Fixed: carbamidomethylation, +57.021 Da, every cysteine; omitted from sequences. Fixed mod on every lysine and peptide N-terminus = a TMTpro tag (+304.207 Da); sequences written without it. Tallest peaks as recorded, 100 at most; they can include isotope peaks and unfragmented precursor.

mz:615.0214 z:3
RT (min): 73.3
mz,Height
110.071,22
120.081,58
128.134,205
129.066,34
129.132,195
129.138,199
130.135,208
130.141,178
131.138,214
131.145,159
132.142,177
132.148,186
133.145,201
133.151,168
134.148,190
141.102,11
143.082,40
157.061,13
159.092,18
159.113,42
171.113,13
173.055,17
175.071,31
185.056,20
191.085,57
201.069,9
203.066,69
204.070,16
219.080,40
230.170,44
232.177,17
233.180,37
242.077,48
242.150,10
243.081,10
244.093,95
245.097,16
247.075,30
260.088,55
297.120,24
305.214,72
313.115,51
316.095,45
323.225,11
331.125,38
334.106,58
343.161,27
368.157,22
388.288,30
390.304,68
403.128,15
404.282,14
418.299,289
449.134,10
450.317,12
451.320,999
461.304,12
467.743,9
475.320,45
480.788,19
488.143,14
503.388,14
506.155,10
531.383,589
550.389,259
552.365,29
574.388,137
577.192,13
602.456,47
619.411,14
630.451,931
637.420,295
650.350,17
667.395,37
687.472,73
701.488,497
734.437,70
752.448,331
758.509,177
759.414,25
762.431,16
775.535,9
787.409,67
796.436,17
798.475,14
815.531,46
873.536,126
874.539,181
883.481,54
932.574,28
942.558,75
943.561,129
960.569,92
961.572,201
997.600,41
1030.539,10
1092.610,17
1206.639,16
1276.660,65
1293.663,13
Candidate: ILVAGDSMDSVK
P(correct): 99%
Calculated monoisotopic mass: 1842.0418 Da
Precursor error: +0.3 ppm
Bonds covered: 11 of 11
Source protein: AP-2 complex subunit alpha (Ap2a1, A0A8I6A4J2)
Residues: 189-200
Measured neutral mass: 1842.042 Da
Fragment assignments: 451.32 y1, 550.39 y2, 637.42 y3, 752.45 y4, 883.48 y5, 418.30 b1, 531.38 b2, 630.45 b3, 701.49 b4, 758.51 b5, 873.54 b6, 960.57 b7, 1206.64 b9, 1293.66 b10, 619.41 y3-H2O, 734.44 y4-H2O, 942.56 b7-H2O, 390.30 a1, 503.39 a2, 602.46 a3, 932.57 a7, 129.07 internal-AG, 171.11 internal-VA, 173.06 internal-GD, 175.07 internal-DS-CO, 185.06 internal-DS-H2O, 191.09 internal-SM-CO, 201.07 internal-SM-H2O, 203.07 internal-DS, 219.08 internal-SM, 242.08 internal-GDS-H2O, 244.09 internal-AGD, 247.08 internal-MD, 260.09 internal-GDS, 316.10 internal-DSM-H2O, 331.13 internal-AGDS, 334.11 internal-DSM, 343.16 internal-VAGD, 449.13 internal-DSMD, 305.21 cleaved tag, 128.13 tag reporter, 129.13 tag reporter, 129.14 tag reporter, 130.14 tag reporter, 130.14 tag reporter, 131.14 tag reporter, 131.15 tag reporter, 132.14 tag reporter, 132.15 tag reporter, 133.15 tag reporter, 133.15 tag reporter, 134.15 tag reporter, 204.07 internal-DS iso1, 243.08 internal-GDS-H2O iso1, 245.10 internal-AGD iso1

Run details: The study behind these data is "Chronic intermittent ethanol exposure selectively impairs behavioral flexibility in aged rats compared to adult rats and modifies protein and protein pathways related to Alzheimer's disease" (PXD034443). Organism: Rattus norvegicus. The sample: material: hippocampus; time: aged (70 weeks old at start); tmt mix: ethanol gavage and water gavage rats; fraction: 7. Proteins were cut into peptides with trypsin. The measurements were made on Q Exactive HF.